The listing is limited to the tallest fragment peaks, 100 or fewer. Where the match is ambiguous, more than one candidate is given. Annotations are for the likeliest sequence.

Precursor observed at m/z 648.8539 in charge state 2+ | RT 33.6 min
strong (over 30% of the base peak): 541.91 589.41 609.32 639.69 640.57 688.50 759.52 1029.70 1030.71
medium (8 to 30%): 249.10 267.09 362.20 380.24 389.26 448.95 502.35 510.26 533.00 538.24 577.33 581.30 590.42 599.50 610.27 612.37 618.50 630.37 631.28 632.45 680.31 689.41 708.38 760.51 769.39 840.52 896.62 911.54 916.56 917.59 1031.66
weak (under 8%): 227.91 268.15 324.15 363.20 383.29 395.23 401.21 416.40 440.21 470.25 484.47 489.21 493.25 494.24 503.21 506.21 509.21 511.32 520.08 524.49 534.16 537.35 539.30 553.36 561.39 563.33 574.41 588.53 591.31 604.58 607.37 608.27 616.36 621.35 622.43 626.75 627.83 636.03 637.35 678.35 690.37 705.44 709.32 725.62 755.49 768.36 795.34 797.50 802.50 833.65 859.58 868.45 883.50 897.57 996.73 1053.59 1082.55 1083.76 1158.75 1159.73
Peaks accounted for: y3 389.26, y4 502.35, y5 589.41, y6 688.50, y7 759.52, y7²⁺ 380.24, y8 896.62, y8²⁺ 448.95, y10 1082.55, y10²⁺ 541.91, y11²⁺ 599.50, b4 401.21, b5 538.24, b6 609.32, b7 708.38, b8 795.34, y10-H2O²⁺ 533.00, b4-H2O 383.29, a5 510.26, a6 581.30, p-H2O²⁺ 639.69, b5 M+1 539.30, y5 M+1 590.42, b6 M+1 610.27, y6 M+1 689.41, b7 M+1 709.32, y7 M+1 760.51, y8 M+1 897.57
First choice: VDAN[Deamidated]HAVSLTIR (secure)
Modifications: deamidation on N4; Molecular formula: C55H93N17O19; Matched intensity: 46%; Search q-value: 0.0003; Residues whose order the peaks leave open: A3-N4, T10-R12

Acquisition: Species: Cutibacterium granulosum DSM 20700. Protease: trypsin. Measured on Orbitrap Fusion Lumos (CID). Expect fragment mass errors of up to 0.5 m/z.